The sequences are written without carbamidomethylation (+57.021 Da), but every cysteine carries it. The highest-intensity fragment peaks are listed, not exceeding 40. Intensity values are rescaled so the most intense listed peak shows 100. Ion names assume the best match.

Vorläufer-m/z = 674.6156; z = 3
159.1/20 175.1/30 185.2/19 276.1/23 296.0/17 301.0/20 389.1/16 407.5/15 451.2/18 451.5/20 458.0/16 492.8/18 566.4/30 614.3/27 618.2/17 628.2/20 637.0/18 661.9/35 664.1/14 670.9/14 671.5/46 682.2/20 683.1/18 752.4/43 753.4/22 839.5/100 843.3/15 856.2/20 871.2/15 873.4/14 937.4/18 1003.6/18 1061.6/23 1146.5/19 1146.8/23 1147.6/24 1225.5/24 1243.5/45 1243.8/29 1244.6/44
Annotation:
175.1	y1
451.5	y3
566.4	y4
752.4	y5
839.5	y6
1146.8	y9
1243.5	y10
670.9	y11++
276.1	b2
682.2	b6
661.9	y11-H2O++
159.1	immonium W
753.4	y5 isotope
Leading candidate: CDN[Deamidated]GFSPPSGYSWDYLR
Confidence: 40%
Lower-ranked matches: other (confidence 60%)
Neutral mass: 2020.825 Da

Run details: In terms of species, the sample is from Mus musculus. Enzyme: trypsin. Fragment m/z values are accurate only to about 0.5.